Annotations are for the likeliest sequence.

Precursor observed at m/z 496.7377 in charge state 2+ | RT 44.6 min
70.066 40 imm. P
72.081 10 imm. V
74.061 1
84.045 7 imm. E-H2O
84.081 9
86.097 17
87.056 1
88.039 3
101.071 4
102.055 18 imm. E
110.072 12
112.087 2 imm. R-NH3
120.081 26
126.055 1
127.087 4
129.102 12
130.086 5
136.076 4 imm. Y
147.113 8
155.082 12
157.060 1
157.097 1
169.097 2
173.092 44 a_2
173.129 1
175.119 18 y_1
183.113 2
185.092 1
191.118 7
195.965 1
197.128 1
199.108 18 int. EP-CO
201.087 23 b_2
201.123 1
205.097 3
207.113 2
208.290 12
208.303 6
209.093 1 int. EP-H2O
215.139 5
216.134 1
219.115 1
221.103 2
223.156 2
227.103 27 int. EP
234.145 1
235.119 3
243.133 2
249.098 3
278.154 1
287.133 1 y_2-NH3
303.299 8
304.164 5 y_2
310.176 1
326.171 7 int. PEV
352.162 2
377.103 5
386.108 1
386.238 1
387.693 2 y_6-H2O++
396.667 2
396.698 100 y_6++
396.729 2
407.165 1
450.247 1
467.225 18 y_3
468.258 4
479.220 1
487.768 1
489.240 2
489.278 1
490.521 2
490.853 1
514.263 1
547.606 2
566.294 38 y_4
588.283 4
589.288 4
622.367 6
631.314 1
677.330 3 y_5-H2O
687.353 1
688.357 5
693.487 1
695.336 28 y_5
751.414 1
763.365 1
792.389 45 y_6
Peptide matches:
1. AEPEVYER: 99%
Modifications: none
Formula: C43H65N11O16
Share of listed intensity explained: 65%

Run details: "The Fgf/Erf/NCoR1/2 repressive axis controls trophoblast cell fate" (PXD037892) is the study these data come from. The biological source of the sample is Mus musculus. Conditions of this sample: strain: TSGFP trophoblast stem cell line; material: trophoblast stem cells; genotype: Tbl1x-3xFlag overexpression; treatment: PD0325901; dose: 3 µM; extract: anti-FLAG co-immunoprecipitation of nuclear extract, on-bead digest; method: Q Exactive HF. Enzymatic digestion was performed using trypsin. Fragmentation used: HCD.